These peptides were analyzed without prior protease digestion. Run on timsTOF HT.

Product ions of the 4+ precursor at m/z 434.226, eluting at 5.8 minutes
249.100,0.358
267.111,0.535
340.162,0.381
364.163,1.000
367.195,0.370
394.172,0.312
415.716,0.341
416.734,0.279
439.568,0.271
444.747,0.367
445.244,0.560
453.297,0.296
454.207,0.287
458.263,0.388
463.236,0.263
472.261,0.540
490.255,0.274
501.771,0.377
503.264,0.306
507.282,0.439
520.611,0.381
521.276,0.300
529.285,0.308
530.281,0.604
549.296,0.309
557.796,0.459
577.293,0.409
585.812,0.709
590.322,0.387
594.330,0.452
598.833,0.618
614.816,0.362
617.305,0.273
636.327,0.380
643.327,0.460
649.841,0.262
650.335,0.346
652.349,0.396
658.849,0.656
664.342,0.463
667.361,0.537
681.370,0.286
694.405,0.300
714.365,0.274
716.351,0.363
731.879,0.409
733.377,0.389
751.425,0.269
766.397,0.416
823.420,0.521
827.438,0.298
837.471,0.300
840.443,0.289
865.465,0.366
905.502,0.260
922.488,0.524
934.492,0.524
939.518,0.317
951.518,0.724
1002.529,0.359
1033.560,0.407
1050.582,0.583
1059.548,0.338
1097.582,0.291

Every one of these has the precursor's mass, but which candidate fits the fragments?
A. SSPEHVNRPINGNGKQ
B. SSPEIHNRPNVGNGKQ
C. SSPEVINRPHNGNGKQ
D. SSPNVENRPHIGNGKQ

SSPEHVNRPINGNGKQ (A). Matches (b and y ions) = 10 for A, 5 for B, 6 for C and 3 for D.

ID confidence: high
Fragment matches: 658.849 = y12-NH3^2, 598.833 = y11^2, 445.244 = y12^3, 667.361 = y12^2, 731.879 = y13^2, 590.322 = y11-NH3^2, 520.611 = y14^3, 549.296 = y10^2, 503.264 = y5, 827.438 = y8, 1097.582 = y10, 617.305 = y6